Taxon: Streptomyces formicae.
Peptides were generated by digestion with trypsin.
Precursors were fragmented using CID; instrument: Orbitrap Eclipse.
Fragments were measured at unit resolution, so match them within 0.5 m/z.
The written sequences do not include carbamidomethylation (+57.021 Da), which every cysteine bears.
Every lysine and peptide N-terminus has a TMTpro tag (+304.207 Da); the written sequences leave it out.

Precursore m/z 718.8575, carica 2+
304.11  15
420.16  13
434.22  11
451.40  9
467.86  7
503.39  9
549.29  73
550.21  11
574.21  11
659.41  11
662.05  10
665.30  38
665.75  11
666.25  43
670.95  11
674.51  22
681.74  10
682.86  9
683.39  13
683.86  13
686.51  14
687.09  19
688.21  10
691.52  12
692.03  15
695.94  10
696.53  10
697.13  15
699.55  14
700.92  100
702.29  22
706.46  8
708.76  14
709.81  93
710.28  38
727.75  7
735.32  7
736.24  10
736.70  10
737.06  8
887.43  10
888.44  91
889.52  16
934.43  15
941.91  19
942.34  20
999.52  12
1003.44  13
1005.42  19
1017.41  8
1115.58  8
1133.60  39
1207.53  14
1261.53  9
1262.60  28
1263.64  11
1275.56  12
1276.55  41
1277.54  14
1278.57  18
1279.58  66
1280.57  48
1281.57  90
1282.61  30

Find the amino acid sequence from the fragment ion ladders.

Precursor m/z 718.8575, charge 2+, neutral mass 1435.700 Da.

From the C-terminus, the y series, with water plus one proton (19.018) as its origin:
y2 304.11: +285.09 = perhaps E + R, or V + W (order unknown)
y4 503.39: +199.28 = perhaps A + Q (order unknown)
y5 574.21: +70.82 = A
y6 702.29: +128.08 = Q
y7 888.44: +186.15 = W
y8 1003.44: +115.00 = D
The gap from the last y ion to the whole peptide (MH+) is 433.27, which corresponds to E with the terminal +304.21

The b series is read from the N-terminus and starts from a proton (1.007):
b1 434.22: +433.21 = E with the terminal +304.21
b2 549.29: +115.07 = D
b3 735.32: +186.03 = W
b5 934.43: +199.11 = perhaps A + Q (order unknown)
b6 1005.42: +70.99 = A
b7 1133.60: +128.18 = Q
b8 1262.60: +129.00 = E
Last b ion to MH+ minus water: 156.10 = R

matched_peptide = EDWQAAQER; calculated_mass = 1435.702 Da.

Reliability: secure
Annotation: 304.11 -> y2+, 434.22 -> b1+, 503.39 -> y4+, 549.29 -> b2+, 550.21 -> b2+ 13C, 574.21 -> y5+, 702.29 -> y6+, 709.81 -> prec-H2O++, 735.32 -> b3+, 888.44 -> y7+, 889.52 -> y7+ 13C, 934.43 -> b5+, 1003.44 -> y8+, 1005.42 -> b6+, 1115.58 -> b7-H2O+, 1133.60 -> b7+, 1262.60 -> b8+, 1263.64 -> b8+ 13C